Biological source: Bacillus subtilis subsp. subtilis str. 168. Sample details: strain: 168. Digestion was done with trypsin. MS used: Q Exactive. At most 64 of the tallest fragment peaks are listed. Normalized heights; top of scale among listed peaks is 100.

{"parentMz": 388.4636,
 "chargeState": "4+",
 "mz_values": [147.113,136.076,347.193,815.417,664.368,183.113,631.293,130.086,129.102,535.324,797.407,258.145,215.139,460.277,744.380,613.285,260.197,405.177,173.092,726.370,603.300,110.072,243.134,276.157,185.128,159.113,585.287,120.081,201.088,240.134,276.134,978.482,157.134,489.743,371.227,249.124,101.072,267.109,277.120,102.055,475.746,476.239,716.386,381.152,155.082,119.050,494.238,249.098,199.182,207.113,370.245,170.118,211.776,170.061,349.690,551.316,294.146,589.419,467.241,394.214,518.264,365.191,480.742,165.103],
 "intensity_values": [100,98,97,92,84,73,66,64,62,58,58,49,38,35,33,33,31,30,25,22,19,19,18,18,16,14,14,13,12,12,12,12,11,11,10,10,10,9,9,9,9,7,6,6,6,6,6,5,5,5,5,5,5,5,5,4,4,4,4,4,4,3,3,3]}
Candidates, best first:
1) EHNLHIAYLLAEK | 99%
Modified residues: none; Error: +0.0 ppm; Explained intensity: 66%; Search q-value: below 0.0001; Protein's organism: Bacillus subtilis; Measured neutral mass: 1549.825 Da
Marked peaks: 147.11 [y1]; 136.08 [immonium Y]; 347.19 [y3]; 815.42 [b7]; 631.29 [b5]; 130.09 [y1-NH3]; 129.10 [y1-H2O]; 797.41 [b7-H2O]; 258.15 [y2-H2O]; 460.28 [y4]; 744.38 [b6]; 613.29 [b5-H2O]; 173.09 [int. AE-CO]; 726.37 [b6-H2O]; 603.30 [a5]; 110.07 [immonium H]; 276.16 [y2]; 185.13 [int. IA]; 201.09 [int. AE]; 978.48 [b8]; 157.13 [int. IA-CO]; 489.74 [b8 2+]; 267.11 [b2]; 102.06 [a1]; 716.39 [a6]; 381.15 [b3]; 494.24 [b4]; 249.10 [b2-H2O]; 365.19 [int. HNL]; 480.74 [b8-H2O 2+]